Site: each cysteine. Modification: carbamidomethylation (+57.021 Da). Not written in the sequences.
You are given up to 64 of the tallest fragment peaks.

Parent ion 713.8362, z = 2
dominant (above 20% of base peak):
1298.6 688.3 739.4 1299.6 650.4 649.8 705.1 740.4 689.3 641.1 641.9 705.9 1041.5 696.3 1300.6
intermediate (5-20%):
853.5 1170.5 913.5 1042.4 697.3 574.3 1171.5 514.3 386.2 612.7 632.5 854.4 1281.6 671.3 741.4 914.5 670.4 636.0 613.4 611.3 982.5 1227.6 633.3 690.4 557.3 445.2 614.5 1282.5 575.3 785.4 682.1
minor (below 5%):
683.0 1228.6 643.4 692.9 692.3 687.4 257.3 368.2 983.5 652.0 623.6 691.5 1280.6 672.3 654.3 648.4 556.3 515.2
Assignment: none found

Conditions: Conditions of this sample: run type: standard; material: synthetic tryptic peptide pool. How were the spectra acquired? On Orbitrap Fusion ETD, using CID. Fragment m/z values are accurate only to about 0.5. The peptides are synthetic standards.